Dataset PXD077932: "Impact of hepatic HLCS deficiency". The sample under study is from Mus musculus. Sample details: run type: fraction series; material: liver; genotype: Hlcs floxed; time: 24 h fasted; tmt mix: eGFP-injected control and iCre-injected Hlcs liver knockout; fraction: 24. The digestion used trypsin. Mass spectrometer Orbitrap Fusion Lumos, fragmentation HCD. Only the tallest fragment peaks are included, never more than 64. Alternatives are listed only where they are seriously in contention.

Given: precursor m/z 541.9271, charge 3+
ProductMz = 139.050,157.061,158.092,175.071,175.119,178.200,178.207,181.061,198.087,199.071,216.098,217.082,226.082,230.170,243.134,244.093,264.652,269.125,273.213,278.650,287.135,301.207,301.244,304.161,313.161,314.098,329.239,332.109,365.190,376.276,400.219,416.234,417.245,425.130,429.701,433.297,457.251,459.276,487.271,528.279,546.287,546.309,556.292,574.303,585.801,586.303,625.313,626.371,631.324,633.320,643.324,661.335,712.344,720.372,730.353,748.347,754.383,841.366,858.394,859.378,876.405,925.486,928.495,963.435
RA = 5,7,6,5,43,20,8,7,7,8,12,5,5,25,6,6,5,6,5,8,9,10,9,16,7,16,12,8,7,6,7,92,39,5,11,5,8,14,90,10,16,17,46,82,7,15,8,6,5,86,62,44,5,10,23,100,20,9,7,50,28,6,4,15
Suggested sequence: [TMT6plex]-ADASSSQDSELER - 99%
Modified residues: a TMT 6/10/11-plex tag on the N-terminus | Elemental formula: C61[13C]4H107N18[15N]O29 | Monoisotopic mass: 1622.7587 Da | Bond coverage: 12 of 12 | Source protein: Protein phosphatase EYA3 (Eya3, P97480) | Position in protein: 229-241 | Observed mass: 1622.759 Da | Order not shown by the fragments: none
Ion assignments: 157.061 SS-H2O internal, 158.092 y1-NH3, 175.071 SS internal, 175.119 y1, 198.087 SQ-H2O internal, 199.071 SE-H2O internal, 216.098 SQ internal, 217.082 SE internal, 230.170 cleaved tag, 243.134 EL internal, 244.093 QD internal, 273.213 a1, 287.135 y2-NH3, 301.207 b1, 304.161 y2, 314.098 DSE-H2O internal, 332.109 DSE internal, 400.219 y3-NH3, 416.234 b2, 417.245 y3, 429.701 y7-H2O 2+, 459.276 a3, 487.271 b3, 528.279 y4-H2O, 546.287 y4, 546.309 a4, 556.292 b4-H2O, 574.303 b4, 633.320 y5, 643.324 b5-H2O, 661.335 b5, 730.353 b6-H2O, 748.347 y6, 858.394 y7-H2O, 859.378 y7-NH3, 876.405 y7, 963.435 y8